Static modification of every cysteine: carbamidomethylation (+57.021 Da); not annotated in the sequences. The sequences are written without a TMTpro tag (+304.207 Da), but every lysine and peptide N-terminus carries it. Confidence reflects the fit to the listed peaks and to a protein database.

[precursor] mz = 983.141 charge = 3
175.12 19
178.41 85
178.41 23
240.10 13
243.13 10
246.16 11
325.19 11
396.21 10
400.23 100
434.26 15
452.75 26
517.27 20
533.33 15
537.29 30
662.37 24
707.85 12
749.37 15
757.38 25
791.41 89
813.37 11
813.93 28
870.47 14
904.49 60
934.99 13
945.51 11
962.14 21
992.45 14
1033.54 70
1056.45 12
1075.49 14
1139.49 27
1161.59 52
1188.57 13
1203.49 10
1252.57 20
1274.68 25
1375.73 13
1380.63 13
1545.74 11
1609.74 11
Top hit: EVEELEQLTQQLM(ox)QDM(ox)EHPQR
Confidence in the match: very high, 99%
Modified residues: oxidation on M13 and oxidation on M16
Chemical formula: C116[13C]7H200N32[15N]2O45S2
Intensity explained: 65%
Backbone bonds with an ion: 15 of 20
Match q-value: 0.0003
Source protein: Zyxin (ZYX, Q15942)
Location: 355-375
Observed mass: 2946.401 Da
Peak assignments:
175.12 → y1
400.23 → y3
537.29 → y4
813.37 → y6
1056.45 → y8
1203.49 → y9
434.26 → b1
533.33 → b2
662.37 → b3
791.41 → b4
904.49 → b5
1033.54 → b6
1161.59 → b7
1274.68 → b8
1375.73 → b9
749.37 → y6-64
992.45 → y8-64
1139.49 → y9-64
1252.57 → y10-64
1380.63 → y11-64
1609.74 → y13-64
243.13 → int EL

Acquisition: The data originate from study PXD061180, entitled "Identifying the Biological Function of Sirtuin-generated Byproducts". Species of origin: Homo sapiens. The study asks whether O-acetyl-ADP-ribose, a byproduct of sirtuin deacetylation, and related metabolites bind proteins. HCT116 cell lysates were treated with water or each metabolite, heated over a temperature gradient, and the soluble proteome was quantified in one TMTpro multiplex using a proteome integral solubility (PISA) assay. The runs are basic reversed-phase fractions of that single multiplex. Experimental condition: strain: HCT116; material: cell lysate; extract: soluble fraction after 48-58 °C heat gradient; multiplexed treatments: water control, O-acetyl-ADP-ribose, ADP-ribose, nicotinamide, NAD, AMP (1 mM each). Cleaved with trypsin. Fragment spectra were generated by HCD and measured on Orbitrap Fusion Lumos.